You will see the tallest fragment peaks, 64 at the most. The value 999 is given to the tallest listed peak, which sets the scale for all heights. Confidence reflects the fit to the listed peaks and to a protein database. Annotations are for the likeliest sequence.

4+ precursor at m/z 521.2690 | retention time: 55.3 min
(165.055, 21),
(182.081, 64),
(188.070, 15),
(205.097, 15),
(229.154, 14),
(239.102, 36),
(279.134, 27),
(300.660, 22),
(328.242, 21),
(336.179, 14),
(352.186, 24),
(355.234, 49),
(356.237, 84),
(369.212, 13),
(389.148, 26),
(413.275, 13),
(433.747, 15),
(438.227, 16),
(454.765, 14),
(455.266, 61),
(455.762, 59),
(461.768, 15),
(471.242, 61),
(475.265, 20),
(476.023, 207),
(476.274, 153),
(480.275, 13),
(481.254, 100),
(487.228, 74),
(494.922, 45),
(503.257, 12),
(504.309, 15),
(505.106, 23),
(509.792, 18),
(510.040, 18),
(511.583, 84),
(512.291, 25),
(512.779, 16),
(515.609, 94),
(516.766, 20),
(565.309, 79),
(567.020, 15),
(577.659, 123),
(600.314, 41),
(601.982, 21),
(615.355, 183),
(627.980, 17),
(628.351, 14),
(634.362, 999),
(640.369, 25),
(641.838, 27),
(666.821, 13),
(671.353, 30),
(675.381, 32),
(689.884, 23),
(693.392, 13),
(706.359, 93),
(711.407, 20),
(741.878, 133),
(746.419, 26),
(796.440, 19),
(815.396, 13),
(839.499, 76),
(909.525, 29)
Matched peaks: 182.081 y(1) +Y | 279.134 y(2) +P | 487.228 y(4) +AH | 600.314 y(5) +L | 300.660 y(5)^2 | 671.353 y(6) +A | 336.179 y(6)^2 | 565.309 y(15)^3 | 389.148 b(3) +C(cam)LD | 641.838 b(11)^2 | 706.359 b(12)^2 +E | 471.242 b(12)^3 | 741.878 b(13)^2 +A | 494.922 b(13)^3 | 601.982 b(16)^3 +LAH | 516.766 p-H2O^4
Candidates:
1. C(cam)LDPQRRITAAEALAHPY 90%
Modified residues: carbamidomethylation on C1; Molecular formula: C90H144N28O27S; Calculated monoisotopic mass: 2081.0476 Da; Error: -0.4 ppm; Bond coverage: 7 of 17; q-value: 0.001; From protein: [RNA-polymerase]-subunit kinase (CHLRE_09g388000v5, A8IZJ9); Protein positions: 273-290; Precursor neutral mass: 2081.047 Da; Stretches of unproven order: C1-D3, P4-A11, A15-H16

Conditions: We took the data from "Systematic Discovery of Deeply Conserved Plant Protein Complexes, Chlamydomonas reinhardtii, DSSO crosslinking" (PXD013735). Organism(s): Chlamydomonas reinhardtii. Sample details: run type: fraction series; strain: UTEX 90; material: whole-cell native extract; treatment: DSSO crosslinking (0.5 mM, 1 hour); extract: size exclusion chromatography fraction of native extract; fraction: SEC fraction 14. The peptides result from digestion with chymotrypsin. Measured on Orbitrap Fusion Lumos (CID).